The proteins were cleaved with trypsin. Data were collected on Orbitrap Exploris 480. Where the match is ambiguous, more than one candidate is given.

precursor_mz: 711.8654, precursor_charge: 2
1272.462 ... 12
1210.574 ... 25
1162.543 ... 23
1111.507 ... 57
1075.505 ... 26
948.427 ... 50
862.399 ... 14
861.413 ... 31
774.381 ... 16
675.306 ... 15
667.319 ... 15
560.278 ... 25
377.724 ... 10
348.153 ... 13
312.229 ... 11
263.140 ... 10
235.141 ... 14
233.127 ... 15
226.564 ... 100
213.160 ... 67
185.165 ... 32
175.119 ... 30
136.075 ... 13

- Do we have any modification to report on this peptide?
  None.

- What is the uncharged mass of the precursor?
  1421.716 Da = 2 × (m/z − 1.00728).

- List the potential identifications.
  LVVYSSVDEANAR
Conf.: 99%

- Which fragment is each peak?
  175.119 [y1] | 560.278 [y5] | 675.306 [y6] | 774.381 [y7] | 861.413 [y8] | 1111.507 [y10] | 1210.574 [y11] | 213.160 [b2] | 312.229 [b3] | 185.165 [a2] | 263.140 [int VY] | 136.075 [imm. Y]

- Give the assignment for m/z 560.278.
  Ion: y5. m/z: 560.278. Corresponds to the last 5 residues (EANAR), charge 1+.

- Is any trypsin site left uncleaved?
  Zero.

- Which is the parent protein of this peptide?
  Iron(III) transport system substrate-binding protein (SAMN02745226_01381, A0A1M7SZ91), residues 25 to 37.

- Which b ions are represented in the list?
  b2 and b3.